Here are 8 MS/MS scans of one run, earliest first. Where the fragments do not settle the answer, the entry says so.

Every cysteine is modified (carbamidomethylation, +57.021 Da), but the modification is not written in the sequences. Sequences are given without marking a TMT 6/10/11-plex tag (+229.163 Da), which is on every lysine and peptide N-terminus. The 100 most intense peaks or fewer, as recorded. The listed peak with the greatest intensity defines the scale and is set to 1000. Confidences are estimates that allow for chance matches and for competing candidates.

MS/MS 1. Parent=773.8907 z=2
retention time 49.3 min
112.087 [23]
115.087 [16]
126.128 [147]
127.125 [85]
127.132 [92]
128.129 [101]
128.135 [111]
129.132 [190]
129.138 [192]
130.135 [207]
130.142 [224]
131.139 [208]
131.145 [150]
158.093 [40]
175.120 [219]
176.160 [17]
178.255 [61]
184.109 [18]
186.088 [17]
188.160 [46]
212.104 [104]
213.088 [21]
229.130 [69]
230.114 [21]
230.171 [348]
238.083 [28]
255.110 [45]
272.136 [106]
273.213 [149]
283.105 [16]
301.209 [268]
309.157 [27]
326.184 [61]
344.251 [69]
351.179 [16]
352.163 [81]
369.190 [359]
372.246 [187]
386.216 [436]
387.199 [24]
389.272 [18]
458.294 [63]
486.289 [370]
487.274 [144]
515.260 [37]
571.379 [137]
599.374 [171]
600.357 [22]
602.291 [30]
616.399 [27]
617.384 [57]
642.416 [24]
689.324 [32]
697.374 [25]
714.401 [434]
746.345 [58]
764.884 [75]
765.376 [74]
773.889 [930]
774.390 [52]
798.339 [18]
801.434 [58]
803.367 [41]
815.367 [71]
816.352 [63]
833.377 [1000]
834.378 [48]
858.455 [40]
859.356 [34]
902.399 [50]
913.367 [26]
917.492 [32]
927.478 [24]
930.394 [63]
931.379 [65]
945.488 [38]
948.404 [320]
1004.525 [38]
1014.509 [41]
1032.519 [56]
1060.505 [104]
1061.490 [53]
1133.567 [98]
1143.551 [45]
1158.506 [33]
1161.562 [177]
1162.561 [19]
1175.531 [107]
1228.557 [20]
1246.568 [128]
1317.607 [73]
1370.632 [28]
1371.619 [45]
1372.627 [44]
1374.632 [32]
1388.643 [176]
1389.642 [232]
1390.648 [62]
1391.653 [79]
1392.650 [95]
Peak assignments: 175.12 is y1 | 386.22 is y3 | 515.26 is y4 | 602.29 is y5 | 689.32 is y6 | 746.35 is y7 | 833.38 is y8 | 948.40 is y9 | 1061.49 is y10 | 1175.53 is y11 | 1246.57 is y12 | 301.21 is b1 | 372.25 is b2 | 486.29 is b3 | 599.37 is b4 | 714.40 is b5 | 801.43 is b6 | 858.46 is b7 | 945.49 is b8 | 1032.52 is b9 | 1161.56 is b10 | 158.09 is y1-NH3 | 272.14 is y2-NH3 | 369.19 is y3-NH3 | 815.37 is y8-H2O | 816.35 is y8-NH3 | 930.39 is y9-H2O | 931.38 is y9-NH3 | 1158.51 is y11-NH3 | 1228.56 is y12-H2O | 697.37 is b5-NH3 | 927.48 is b8-H2O | 1014.51 is b9-H2O | 1143.55 is b10-H2O | 273.21 is a1 | 344.25 is a2 | 458.29 is a3 | 571.38 is a4 | 917.49 is a8 | 1004.53 is a9 | 1133.57 is a10 | 764.88 is p-H2O++ | 765.38 is p-NH3++ | 773.89 is p++ | 184.11 is int(PN-CO) | 186.09 is int(AN) | 212.10 is int(PN) | 112.09 is imm. R-NH3 | 230.17 is whole tag | 126.13 is reporter ion | 127.13 is reporter ion | 127.13 is reporter ion | 128.13 is reporter ion | 128.14 is reporter ion | 129.13 is reporter ion | 129.14 is reporter ion | 130.14 is reporter ion | 130.14 is reporter ion | 131.14 is reporter ion | 131.15 is reporter ion | 774.39 is p++ isotope | 834.38 is y8 isotope | 1162.56 is b10 isotope
Interpretation: AANIN(+0.98)SGSSEPNR (confidence 99%)
Elemental formula: C59[13C]4H104N19[15N]O25; Intensity explained: 82%

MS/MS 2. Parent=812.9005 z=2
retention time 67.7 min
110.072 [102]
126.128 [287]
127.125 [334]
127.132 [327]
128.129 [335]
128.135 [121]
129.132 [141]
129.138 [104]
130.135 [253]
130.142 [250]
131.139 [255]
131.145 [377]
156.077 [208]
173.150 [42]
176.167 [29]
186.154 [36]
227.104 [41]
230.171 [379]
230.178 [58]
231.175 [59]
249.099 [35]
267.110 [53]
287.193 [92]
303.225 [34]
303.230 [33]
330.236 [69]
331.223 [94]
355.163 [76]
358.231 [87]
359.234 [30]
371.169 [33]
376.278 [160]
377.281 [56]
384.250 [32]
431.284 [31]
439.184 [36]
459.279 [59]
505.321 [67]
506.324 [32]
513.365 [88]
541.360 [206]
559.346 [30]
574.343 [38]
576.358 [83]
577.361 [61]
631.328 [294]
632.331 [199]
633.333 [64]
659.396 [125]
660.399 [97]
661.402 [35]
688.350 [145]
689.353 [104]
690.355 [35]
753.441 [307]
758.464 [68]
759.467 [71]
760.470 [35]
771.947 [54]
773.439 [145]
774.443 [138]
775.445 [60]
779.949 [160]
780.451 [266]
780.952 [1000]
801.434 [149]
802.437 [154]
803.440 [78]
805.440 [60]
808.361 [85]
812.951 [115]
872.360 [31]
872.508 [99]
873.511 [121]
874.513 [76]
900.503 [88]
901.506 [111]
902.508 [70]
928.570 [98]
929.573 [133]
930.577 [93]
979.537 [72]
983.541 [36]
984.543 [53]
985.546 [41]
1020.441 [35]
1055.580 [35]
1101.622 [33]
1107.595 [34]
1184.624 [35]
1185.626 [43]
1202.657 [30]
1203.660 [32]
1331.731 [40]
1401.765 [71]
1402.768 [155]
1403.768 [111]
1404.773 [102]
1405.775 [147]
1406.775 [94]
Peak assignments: 156.08 is y1 | 371.17 is y3 | 872.36 is y7 | 331.22 is b1 | 541.36 is b3 | 753.44 is b5 | 979.54 is b7 | 1107.60 is b8 | 267.11 is y2-NH3 | 808.36 is y7-CH4SO | 1020.44 is y9-CH4SO | 303.23 is a1 | 513.37 is a3 | 110.07 is imm. H | 230.17 is whole tag | 126.13 is reporter ion | 127.13 is reporter ion | 127.13 is reporter ion | 128.13 is reporter ion | 128.14 is reporter ion | 129.13 is reporter ion | 129.14 is reporter ion | 130.14 is reporter ion | 130.14 is reporter ion | 131.14 is reporter ion | 131.15 is reporter ion | 231.18 is whole tag isotope
Interpretation: TPIPDPEQM(+15.99)SQH (confidence 99%)
Elemental formula: C66[13C]4H110N17[15N]O24S; Intensity explained: 40%

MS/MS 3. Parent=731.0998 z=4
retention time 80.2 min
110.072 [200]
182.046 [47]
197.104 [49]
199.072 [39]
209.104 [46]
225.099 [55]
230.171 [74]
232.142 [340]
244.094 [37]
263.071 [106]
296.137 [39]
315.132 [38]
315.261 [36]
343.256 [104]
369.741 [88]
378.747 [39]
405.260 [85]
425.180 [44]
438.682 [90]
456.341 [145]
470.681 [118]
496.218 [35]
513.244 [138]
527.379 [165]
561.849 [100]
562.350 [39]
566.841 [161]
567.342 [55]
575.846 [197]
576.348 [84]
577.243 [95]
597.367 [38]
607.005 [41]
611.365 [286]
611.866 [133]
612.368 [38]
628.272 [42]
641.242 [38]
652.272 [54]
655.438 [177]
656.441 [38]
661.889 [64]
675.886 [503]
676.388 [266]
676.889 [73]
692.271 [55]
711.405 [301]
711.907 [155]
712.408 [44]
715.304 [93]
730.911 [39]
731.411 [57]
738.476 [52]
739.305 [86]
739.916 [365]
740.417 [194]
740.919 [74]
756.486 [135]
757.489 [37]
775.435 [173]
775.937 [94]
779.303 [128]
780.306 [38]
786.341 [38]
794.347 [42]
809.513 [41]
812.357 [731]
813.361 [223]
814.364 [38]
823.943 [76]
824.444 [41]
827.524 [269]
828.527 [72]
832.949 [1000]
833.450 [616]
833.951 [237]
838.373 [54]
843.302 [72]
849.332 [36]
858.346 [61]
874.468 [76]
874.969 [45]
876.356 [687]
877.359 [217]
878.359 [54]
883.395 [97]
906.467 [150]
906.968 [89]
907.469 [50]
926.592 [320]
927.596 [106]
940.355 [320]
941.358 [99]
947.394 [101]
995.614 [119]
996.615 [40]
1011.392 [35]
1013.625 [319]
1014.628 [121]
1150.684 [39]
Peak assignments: 232.14 is y2 | 641.24 is y5 | 843.30 is y7 | 940.36 is y8 | 470.68 is y8++ | 1011.39 is y9 | 343.26 is b1 | 456.34 is b2 | 527.38 is b3 | 655.44 is b4 | 756.49 is b5 | 827.52 is b6 | 926.59 is b7 | 1013.63 is b8 | 1150.68 is b9 | 575.85 is b9++ | 611.37 is b10++ | 675.89 is b11++ | 711.41 is b12++ | 739.92 is b13++ | 775.44 is b14++ | 832.95 is b15++ | 906.47 is b16++ | 738.48 is b5-H2O | 809.51 is b6-H2O | 995.61 is b8-H2O | 566.84 is b9-H2O++ | 823.94 is b15-H2O++ | 315.26 is a1 | 197.10 is int(SH-CO) | 209.10 is int(HA) | 225.10 is int(SH) | 244.09 is int(GAD) | 263.07 is int(DM(+15.99)) | 296.14 is int(SHA) | 315.13 is int(AGAD) | 425.18 is int(SHAE) | 110.07 is imm. H | 230.17 is whole tag | 567.34 is b9-H2O++ isotope | 576.35 is b9++ isotope | 611.87 is b10++ isotope | 612.37 is b10++ 2nd isotope | 656.44 is b4 isotope | 676.39 is b11++ isotope | 676.89 is b11++ 2nd isotope | 711.91 is b12++ isotope | 712.41 is b12++ 2nd isotope | 740.42 is b13++ isotope | 740.92 is b13++ 2nd isotope | 757.49 is b5 isotope | 775.94 is b14++ isotope | 824.44 is b15-H2O++ isotope | 828.53 is b6 isotope | 833.45 is b15++ isotope | 833.95 is b15++ 2nd isotope | 906.97 is b16++ isotope | 907.47 is b16++ 2nd isotope | 927.60 is b7 isotope | 941.36 is y8 isotope | 996.62 is b8-H2O isotope | 1014.63 is b8 isotope
Interpretation: LLAQTAVSHAEAGADM(+15.99)VAPSDMM(+31.99)DGR (confidence 60%) / LLAQTAVSHAEAGADM(+15.99)VAPSDM(+31.99)MDGR (confidence 30%)

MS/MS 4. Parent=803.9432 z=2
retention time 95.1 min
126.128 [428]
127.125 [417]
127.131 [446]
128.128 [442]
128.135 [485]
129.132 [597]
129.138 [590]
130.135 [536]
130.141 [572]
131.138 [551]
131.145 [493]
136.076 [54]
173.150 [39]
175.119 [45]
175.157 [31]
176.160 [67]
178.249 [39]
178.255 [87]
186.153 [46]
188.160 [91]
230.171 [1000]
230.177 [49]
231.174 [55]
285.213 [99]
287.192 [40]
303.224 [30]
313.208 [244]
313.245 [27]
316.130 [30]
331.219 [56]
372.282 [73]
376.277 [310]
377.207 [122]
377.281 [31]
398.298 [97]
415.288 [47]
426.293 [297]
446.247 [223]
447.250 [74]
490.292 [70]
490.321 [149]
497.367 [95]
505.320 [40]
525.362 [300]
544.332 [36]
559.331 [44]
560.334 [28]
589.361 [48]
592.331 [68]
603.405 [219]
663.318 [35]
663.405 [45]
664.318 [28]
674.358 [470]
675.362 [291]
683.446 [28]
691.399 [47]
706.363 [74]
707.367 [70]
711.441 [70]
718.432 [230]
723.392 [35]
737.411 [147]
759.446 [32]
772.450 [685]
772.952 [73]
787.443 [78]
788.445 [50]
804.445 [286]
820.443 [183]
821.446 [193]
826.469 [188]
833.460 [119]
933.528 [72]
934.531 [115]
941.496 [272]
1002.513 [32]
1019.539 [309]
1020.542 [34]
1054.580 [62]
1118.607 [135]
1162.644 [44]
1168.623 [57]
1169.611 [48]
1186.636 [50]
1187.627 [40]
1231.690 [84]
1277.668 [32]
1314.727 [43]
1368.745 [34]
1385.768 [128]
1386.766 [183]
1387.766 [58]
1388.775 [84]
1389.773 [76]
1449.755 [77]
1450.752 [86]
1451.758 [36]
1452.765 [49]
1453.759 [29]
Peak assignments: 376.28 is y1 | 505.32 is y2 | 723.39 is y3 | 820.44 is y4 | 933.53 is y5 | 331.22 is b1 | 446.25 is b2 | 559.33 is b3 | 674.36 is b4 | 787.44 is b5 | 706.36 is y3-NH3 | 303.22 is a1 | 759.45 is a5 | 230.17 is whole tag | 126.13 is reporter ion | 127.13 is reporter ion | 127.13 is reporter ion | 128.13 is reporter ion | 128.14 is reporter ion | 129.13 is reporter ion | 129.14 is reporter ion | 130.14 is reporter ion | 130.14 is reporter ion | 131.14 is reporter ion | 131.15 is reporter ion | 231.17 is whole tag isotope | 377.28 is y1 isotope | 447.25 is b2 isotope | 560.33 is b3 isotope | 675.36 is b4 isotope | 788.45 is b5 isotope | 821.45 is y4 isotope
Interpretation: TDLDLPW(+31.99)EK (confidence 90%)
Elemental formula: C67[13C]8H117N13[15N]2O23; Intensity explained: 57%

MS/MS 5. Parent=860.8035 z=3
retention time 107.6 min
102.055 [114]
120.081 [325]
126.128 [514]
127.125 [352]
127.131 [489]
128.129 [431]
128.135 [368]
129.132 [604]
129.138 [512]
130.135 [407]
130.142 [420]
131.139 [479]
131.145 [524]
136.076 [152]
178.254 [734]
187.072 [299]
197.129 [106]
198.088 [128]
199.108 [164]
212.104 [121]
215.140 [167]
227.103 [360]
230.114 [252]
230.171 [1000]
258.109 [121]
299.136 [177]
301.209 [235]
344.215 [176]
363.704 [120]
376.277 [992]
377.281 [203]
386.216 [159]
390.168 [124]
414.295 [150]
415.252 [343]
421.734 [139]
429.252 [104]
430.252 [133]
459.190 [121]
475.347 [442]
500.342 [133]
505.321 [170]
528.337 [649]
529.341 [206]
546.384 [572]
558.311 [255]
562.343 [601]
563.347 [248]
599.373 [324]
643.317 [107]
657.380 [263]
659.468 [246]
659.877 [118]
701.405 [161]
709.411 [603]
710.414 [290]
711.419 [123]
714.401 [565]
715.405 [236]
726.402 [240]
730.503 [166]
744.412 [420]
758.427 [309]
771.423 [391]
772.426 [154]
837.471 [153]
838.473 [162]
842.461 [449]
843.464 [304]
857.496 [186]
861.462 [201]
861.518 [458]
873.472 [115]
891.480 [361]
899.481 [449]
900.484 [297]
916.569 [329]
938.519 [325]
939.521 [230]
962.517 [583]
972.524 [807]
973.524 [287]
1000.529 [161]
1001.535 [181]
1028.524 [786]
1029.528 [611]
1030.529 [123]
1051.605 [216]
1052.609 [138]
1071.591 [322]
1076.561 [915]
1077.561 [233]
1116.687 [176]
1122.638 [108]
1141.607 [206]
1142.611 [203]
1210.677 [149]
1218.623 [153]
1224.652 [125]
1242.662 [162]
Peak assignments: 376.28 is y1 | 505.32 is y2 | 562.34 is y3 | 709.41 is y4 | 837.47 is y5 | 938.52 is y6 | 1051.61 is y7 | 1122.64 is y8 | 344.22 is b1 | 415.25 is b2 | 528.34 is b3 | 599.37 is b4 | 714.40 is b5 | 771.42 is b6 | 842.46 is b7 | 899.48 is b8 | 1028.52 is b9 | 1141.61 is b10 | 1242.66 is b11 | 1224.65 is b11-H2O | 500.34 is a3 | 1000.53 is a9 | 258.11 is int(AGE) | 102.06 is imm. E | 120.08 is imm. F | 230.17 is whole tag | 126.13 is reporter ion | 127.13 is reporter ion | 127.13 is reporter ion | 128.13 is reporter ion | 128.14 is reporter ion | 129.13 is reporter ion | 129.14 is reporter ion | 130.14 is reporter ion | 130.14 is reporter ion | 131.14 is reporter ion | 131.15 is reporter ion | 377.28 is y1 isotope | 529.34 is b3 isotope | 563.35 is y3 isotope | 710.41 is y4 isotope | 711.42 is y4 2nd isotope | 715.41 is b5 isotope | 772.43 is b6 isotope | 838.47 is y5 isotope | 843.46 is b7 isotope | 900.48 is b8 isotope | 939.52 is y6 isotope | 1001.54 is a9 isotope | 1029.53 is b9 isotope | 1030.53 is b9 2nd isotope | 1052.61 is y7 isotope | 1142.61 is b10 isotope
Interpretation: NAIADGAGELTQSALTQFGEK isolated at M+1 (confidence 99%)
Elemental formula: C106[13C]8H185N27[15N]2O38; Intensity explained: 60%

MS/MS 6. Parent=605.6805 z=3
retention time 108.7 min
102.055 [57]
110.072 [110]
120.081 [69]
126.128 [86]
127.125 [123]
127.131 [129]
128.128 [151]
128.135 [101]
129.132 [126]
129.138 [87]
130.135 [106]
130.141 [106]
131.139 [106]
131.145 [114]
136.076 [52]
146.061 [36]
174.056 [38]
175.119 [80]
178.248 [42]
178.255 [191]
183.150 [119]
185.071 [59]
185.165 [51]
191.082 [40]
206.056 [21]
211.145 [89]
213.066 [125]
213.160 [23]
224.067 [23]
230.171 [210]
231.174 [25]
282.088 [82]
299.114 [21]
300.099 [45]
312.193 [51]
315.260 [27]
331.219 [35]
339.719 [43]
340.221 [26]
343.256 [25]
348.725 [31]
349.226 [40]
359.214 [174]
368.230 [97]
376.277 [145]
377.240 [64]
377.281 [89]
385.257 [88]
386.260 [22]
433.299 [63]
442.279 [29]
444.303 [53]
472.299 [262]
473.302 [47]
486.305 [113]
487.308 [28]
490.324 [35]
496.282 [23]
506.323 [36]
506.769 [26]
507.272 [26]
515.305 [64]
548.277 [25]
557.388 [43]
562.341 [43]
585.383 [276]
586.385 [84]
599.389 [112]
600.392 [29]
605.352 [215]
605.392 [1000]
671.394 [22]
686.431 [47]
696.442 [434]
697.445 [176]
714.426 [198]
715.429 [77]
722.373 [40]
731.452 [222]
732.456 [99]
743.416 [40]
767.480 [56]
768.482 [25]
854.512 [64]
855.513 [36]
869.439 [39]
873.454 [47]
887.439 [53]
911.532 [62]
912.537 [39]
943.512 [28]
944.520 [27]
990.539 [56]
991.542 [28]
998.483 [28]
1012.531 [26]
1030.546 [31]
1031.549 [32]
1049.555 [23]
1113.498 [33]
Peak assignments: 175.12 is y1 | 385.26 is y3 | 486.31 is y4 | 599.39 is y5 | 696.44 is y6 | 348.73 is y6++ | 767.48 is y7 | 854.51 is y8 | 911.53 is y9 | 359.21 is b1 | 472.30 is b2 | 585.38 is b3 | 714.43 is b4 | 368.23 is y3-NH3 | 339.72 is y6-H2O++ | 943.51 is b6-H2O | 1030.55 is b7-H2O | 331.22 is a1 | 444.30 is a2 | 557.39 is a3 | 686.43 is a4 | 183.15 is int(PL-CO) | 211.15 is int(PL) | 312.19 is int(PLT) | 102.06 is imm. E | 230.17 is whole tag | 126.13 is reporter ion | 127.13 is reporter ion | 127.13 is reporter ion | 128.13 is reporter ion | 128.14 is reporter ion | 129.13 is reporter ion | 129.14 is reporter ion | 130.14 is reporter ion | 130.14 is reporter ion | 131.14 is reporter ion | 131.15 is reporter ion | 231.17 is whole tag isotope | 340.22 is y6-H2O++ isotope | 386.26 is y3 isotope | 473.30 is b2 isotope | 487.31 is y4 isotope | 586.39 is b3 isotope | 600.39 is y5 isotope | 697.45 is y6 isotope | 715.43 is b4 isotope | 768.48 is y7 isotope | 855.51 is y8 isotope | 912.54 is y9 isotope | 944.52 is b6-H2O isotope | 1031.55 is b7-H2O isotope
Interpretation: EILEW(+3.99)GSAPLTPLR (confidence 90%)
Elemental formula: C80[13C]4H136N19[15N]O24; Intensity explained: 56%

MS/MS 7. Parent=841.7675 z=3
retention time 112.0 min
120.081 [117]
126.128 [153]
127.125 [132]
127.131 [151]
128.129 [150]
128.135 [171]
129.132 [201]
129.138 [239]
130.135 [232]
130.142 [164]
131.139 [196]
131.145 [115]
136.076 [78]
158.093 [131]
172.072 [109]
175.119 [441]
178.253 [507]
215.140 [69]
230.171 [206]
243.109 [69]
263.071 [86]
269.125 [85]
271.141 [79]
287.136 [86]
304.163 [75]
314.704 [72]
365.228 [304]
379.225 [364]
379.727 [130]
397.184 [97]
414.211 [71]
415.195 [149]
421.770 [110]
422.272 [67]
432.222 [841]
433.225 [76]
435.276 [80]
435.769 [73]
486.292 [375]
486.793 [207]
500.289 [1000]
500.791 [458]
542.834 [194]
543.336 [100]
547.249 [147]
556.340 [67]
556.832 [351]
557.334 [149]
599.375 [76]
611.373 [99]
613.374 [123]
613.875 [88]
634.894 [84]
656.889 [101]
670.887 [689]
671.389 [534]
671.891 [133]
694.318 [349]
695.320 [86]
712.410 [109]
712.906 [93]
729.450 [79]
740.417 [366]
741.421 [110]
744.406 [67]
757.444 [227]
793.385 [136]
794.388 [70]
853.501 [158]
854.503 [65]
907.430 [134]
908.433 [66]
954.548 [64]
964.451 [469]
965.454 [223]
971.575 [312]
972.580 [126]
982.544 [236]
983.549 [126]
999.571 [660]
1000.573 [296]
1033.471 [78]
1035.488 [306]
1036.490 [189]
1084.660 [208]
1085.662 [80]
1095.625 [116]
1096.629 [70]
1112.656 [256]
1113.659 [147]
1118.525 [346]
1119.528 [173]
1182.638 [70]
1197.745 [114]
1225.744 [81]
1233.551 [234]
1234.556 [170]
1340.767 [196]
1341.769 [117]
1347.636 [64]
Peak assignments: 175.12 is y1 | 304.16 is y2 | 432.22 is y3 | 547.25 is y4 | 694.32 is y5 | 793.39 is y6 | 907.43 is y7 | 964.45 is y8 | 1035.49 is y9 | 314.70 is b3++ | 757.44 is b4 | 379.23 is b4++ | 435.77 is b5++ | 999.57 is b6 | 500.29 is b6++ | 1112.66 is b7 | 556.83 is b7++ | 1225.74 is b8 | 613.37 is b8++ | 1340.77 is b9 | 670.89 is b9++ | 744.41 is b10++ | 158.09 is y1-NH3 | 287.14 is y2-NH3 | 414.21 is y3-H2O | 415.20 is y3-NH3 | 1118.53 is y10-CH4SO | 1233.55 is y11-CH4SO | 611.37 is b3-NH3 | 740.42 is b4-NH3 | 853.50 is b5-NH3 | 982.54 is b6-NH3 | 1095.63 is b7-NH3 | 729.45 is a4 | 971.58 is a6 | 1084.66 is a7 | 1197.75 is a8 | 172.07 is int(GN) | 243.11 is int(AGN) | 263.07 is int(DM(+15.99)) | 271.14 is int(GNV) | 120.08 is imm. F | 230.17 is whole tag | 126.13 is reporter ion | 127.13 is reporter ion | 127.13 is reporter ion | 128.13 is reporter ion | 128.14 is reporter ion | 129.13 is reporter ion | 129.14 is reporter ion | 130.14 is reporter ion | 130.14 is reporter ion | 131.14 is reporter ion | 131.15 is reporter ion | 379.73 is b4++ isotope | 433.23 is y3 isotope | 500.79 is b6++ isotope | 557.33 is b7++ isotope | 613.88 is b8++ isotope | 671.39 is b9++ isotope | 671.89 is b9++ 2nd isotope | 695.32 is y5 isotope | 741.42 is b4-NH3 isotope | 794.39 is y6 isotope | 854.50 is b5-NH3 isotope | 908.43 is y7 isotope | 965.45 is y8 isotope | 972.58 is a6 isotope | 983.55 is b6-NH3 isotope | 1000.57 is b6 isotope | 1036.49 is y9 isotope | 1085.66 is a7 isotope | 1096.63 is b7-NH3 isotope | 1113.66 is b7 isotope | 1119.53 is y10-CH4SO isotope | 1234.56 is y11-CH4SO isotope | 1341.77 is b9 isotope
Interpretation: LREEIELLDM(+15.99)AGNVFDQER isolated at M+1 (confidence 99%)
Elemental formula: C105[13C]4H177N28[15N]O37S; Intensity explained: 84%

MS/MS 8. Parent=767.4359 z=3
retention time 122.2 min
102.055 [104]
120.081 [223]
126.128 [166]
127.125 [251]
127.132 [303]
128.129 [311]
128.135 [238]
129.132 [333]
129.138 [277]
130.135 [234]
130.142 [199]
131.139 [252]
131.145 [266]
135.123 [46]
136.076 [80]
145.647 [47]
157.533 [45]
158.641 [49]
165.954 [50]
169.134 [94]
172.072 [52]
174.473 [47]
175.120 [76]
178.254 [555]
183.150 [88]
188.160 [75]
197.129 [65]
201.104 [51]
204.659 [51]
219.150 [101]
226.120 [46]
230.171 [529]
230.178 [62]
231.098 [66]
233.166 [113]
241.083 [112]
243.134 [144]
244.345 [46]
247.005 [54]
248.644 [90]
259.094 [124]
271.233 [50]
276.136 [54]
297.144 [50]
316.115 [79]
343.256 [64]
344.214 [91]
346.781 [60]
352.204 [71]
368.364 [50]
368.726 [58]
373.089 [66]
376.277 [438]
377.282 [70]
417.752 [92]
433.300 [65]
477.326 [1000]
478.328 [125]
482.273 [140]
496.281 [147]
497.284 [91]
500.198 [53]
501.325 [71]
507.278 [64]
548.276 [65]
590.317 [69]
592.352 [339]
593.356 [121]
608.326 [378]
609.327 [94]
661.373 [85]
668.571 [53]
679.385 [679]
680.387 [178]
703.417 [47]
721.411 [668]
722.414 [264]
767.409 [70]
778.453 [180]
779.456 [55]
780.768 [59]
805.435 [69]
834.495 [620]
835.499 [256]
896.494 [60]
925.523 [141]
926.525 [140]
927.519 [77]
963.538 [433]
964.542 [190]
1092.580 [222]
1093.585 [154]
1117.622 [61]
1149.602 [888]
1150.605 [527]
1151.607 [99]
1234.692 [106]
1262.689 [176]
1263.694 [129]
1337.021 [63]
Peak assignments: 376.28 is y1 | 477.33 is y2 | 592.35 is y3 | 679.39 is y4 | 778.45 is y5 | 925.52 is y6 | 344.21 is b1 | 507.28 is b2 | 608.33 is b3 | 721.41 is b4 | 834.50 is b5 | 963.54 is b6 | 1092.58 is b7 | 1149.60 is b8 | 1262.69 is b9 | 661.37 is y4-H2O | 590.32 is b3-H2O | 1234.69 is a9 | 231.10 is int(EE-CO) | 241.08 is int(EE-H2O) | 243.13 is int(LE) | 259.09 is int(EE) | 316.12 is int(EEG) | 102.06 is imm. E | 120.08 is imm. F | 136.08 is imm. Y | 230.17 is whole tag | 126.13 is reporter ion | 127.13 is reporter ion | 127.13 is reporter ion | 128.13 is reporter ion | 128.14 is reporter ion | 129.13 is reporter ion | 129.14 is reporter ion | 130.14 is reporter ion | 130.14 is reporter ion | 131.14 is reporter ion | 131.15 is reporter ion | 377.28 is y1 isotope | 478.33 is y2 isotope | 593.36 is y3 isotope | 609.33 is b3 isotope | 680.39 is y4 isotope | 722.41 is b4 isotope | 779.46 is y5 isotope | 835.50 is b5 isotope | 926.53 is y6 isotope | 964.54 is b6 isotope | 1093.59 is b7 isotope | 1150.61 is b8 isotope | 1151.61 is b8 2nd isotope | 1263.69 is b9 isotope
Interpretation: NYTLLEEGLIFVSN(+0.98)TK (confidence 99%)
Elemental formula: C100[13C]8H172N20[15N]2O32; Intensity explained: 78%

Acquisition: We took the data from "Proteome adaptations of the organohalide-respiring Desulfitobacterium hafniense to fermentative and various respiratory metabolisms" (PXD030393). This one is from Desulfitobacterium hafniense DCB-2. The sample: strain: DCB-2; material: cells; extract: OFF-Gel peptide fraction; fraction: 01. The protease here was trypsin. Instrument: Orbitrap Fusion Lumos; fragmentation: HCD.